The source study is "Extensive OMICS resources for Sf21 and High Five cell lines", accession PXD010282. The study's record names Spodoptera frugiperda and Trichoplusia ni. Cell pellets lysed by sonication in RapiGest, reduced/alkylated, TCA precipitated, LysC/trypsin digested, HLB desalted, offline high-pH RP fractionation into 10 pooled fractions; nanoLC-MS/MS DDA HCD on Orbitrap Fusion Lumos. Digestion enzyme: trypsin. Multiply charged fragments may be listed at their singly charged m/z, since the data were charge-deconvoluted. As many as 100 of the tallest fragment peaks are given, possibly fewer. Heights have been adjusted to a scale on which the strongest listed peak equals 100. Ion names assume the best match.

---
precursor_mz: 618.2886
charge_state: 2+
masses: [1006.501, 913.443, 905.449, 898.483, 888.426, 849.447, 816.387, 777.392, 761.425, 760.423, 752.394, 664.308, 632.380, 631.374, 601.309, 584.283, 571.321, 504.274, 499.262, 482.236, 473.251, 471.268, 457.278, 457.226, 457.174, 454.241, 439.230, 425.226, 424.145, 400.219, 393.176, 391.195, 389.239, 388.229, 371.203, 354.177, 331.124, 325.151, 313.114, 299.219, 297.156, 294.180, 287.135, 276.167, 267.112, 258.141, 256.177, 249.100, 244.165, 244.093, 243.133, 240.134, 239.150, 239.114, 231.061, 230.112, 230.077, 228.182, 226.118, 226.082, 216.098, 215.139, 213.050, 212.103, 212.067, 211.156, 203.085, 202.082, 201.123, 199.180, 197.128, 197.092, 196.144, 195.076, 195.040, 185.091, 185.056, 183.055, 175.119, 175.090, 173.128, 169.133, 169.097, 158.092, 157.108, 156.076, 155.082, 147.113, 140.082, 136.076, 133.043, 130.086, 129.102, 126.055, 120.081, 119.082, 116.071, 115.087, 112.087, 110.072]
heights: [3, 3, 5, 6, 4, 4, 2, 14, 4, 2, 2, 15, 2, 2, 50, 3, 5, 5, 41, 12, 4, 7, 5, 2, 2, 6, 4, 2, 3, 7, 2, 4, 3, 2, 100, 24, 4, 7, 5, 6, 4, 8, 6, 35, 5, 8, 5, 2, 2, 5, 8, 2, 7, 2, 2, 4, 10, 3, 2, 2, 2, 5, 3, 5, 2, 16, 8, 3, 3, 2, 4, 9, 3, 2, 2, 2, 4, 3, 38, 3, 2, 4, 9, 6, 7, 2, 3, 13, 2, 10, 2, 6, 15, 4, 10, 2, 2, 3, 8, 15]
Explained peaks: y(1) +R (175.119), y(2) +T (276.167), y(3) +D (391.195), y(4) +I (504.274), y(5) +C(cam) (664.308), y(6) +I (777.392), y(7) +Q (905.449), y(8) +T (1006.501), b(2) +DN (230.077), b(3) +T (331.124), y(1)-H2O (157.108), y(1)-NH3 (158.092), y(7)-NH3 (888.426), b(2)-H2O (212.067), b(2)-NH3 (213.050), b(3)-H2O (313.114), a(2) (202.082), R-NH3 immonium (112.087), C(cam) immonium (133.043)
First choice: DNTQIC(cam)IDTR, probability 99%
Molecular formula: C48H82N16O20S
Calculated mass: 1234.5612 Da
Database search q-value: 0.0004
Precursor neutral mass: 1234.563 Da
Order taken from the database: D1-N2